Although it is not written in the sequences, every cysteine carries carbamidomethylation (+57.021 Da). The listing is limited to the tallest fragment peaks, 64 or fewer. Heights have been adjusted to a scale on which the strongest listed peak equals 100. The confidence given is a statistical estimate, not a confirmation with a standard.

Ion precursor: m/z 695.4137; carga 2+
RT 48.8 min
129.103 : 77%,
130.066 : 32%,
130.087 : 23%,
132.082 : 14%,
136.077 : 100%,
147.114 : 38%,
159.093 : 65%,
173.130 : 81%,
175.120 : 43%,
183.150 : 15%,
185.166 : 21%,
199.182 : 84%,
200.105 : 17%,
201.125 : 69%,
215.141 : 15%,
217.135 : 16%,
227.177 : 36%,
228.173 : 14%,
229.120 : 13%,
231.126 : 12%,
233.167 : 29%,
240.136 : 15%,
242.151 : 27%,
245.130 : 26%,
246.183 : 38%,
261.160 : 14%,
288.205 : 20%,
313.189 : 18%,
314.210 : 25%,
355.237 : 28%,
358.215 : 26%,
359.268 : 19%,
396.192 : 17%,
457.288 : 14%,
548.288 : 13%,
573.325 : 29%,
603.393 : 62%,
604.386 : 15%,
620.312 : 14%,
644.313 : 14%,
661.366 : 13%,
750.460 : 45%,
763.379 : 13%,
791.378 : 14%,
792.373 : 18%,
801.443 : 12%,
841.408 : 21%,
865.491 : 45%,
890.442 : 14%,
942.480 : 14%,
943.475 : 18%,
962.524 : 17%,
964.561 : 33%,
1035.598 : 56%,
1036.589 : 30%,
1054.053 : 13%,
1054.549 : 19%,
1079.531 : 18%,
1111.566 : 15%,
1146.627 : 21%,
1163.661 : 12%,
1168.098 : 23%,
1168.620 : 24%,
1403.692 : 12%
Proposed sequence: ILQAVN(deam)FPFLVK [99%]
Modifications: deamidation on N6 | Calculated mass: 1388.8068 Da | Precursor error: +4.4 ppm | Explained intensity: 39% | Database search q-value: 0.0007 | From protein: cAMP-dependent protein kinase catalytic subunit alpha (PRKACA, P17612) | Position in protein: 95-106 | Species: Homo sapiens | Measured neutral mass: 1388.813 Da | Residues the ladder does not order: P8-F9
Ion assignments:
199.182	a2
129.103	y1-H2O
603.393	y5
1035.598	y9
865.491	y7
750.460	y6
147.114	y1
246.183	y2
227.177	b2
964.561	y8
355.237	b3
358.215	internal PFL
130.087	y1-NH3
1146.627	y10-NH3
359.268	y3
313.189	internal LQA
228.173	y2-H2O
457.288	internal PFLV
1163.661	y10

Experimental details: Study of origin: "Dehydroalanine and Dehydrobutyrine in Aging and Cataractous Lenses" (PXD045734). Taxon: Homo sapiens. Proteolysis was carried out with trypsin. Tandem mass spectra were obtained on Q Exactive by means of HCD fragmentation.